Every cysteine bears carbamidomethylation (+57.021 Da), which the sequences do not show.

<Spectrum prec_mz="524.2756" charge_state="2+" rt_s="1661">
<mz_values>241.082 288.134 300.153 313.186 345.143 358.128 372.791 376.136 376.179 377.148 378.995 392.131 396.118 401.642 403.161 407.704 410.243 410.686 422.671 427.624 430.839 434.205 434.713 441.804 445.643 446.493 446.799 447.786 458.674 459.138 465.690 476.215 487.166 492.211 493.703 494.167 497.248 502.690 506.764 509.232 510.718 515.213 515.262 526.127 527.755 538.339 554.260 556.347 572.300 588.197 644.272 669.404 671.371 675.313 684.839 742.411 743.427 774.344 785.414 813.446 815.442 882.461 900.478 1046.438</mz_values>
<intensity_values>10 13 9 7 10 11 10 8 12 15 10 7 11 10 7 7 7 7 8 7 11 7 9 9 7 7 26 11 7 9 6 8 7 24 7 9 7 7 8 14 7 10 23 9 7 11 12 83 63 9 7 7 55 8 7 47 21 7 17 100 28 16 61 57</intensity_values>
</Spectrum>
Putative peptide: FSAADPAAGLK
Reliability: high
PTMs: none | Molecular formula: C47H74N12O15 | Theoretical neutral mass: 1046.5397 Da | Precursor mass error: -2.9 ppm | Bond coverage: 5 of 10 | Residues the ladder does not order: P6-K11
Fragment ions:
288.134 → b(3)-H2O+
313.186 → int. AAGL
345.143 → int. SAAD
410.243 → int. PAAGL
492.211 → b(5)+
556.347 → y(6)+
671.371 → y(7)+
742.411 → y(8)+
813.446 → y(9)+
882.461 → y(10)-H2O+
900.478 → y(10)+

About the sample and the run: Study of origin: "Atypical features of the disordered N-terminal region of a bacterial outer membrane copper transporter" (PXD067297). Sample source (organism): Caulobacter vibrioides NA1000. The sample: strain: NA1000; medium: PYE. Digestion of the proteins employed trypsin. Instrument for these spectra: timsTOF Pro.